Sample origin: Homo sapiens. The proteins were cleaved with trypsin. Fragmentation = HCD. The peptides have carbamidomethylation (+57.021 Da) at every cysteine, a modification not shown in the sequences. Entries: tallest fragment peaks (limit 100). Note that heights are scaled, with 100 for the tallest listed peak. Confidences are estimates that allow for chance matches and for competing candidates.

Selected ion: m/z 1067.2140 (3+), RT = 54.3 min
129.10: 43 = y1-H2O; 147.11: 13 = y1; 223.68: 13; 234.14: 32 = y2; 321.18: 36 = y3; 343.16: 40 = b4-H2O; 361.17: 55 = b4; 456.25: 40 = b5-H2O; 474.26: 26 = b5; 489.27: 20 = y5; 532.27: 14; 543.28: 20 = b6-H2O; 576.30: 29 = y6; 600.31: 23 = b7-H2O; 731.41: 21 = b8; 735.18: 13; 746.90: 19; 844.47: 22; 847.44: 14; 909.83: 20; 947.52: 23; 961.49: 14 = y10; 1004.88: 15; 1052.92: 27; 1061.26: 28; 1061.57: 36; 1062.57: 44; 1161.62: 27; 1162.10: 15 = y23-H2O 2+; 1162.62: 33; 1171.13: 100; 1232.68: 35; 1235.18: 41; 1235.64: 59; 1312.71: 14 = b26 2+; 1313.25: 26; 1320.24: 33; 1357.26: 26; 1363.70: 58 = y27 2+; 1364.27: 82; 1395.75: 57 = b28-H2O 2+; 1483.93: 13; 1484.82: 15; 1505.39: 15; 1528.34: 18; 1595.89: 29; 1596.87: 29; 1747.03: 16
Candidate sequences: {"STATISGLKPGVDYTITVYAVTGRGDSPASSK": "strong, 90%"}
Chemical formula: C139H227N37O49; Mass error: -6.5 ppm; Cleavages seen: 9 of 31; Protein match: Fibronectin (FN1, P02751); Protein positions: 1592-1623; Residues the ladder does not order: S1-T4, S6-L8, K9-T22, G23-D26, P28-A29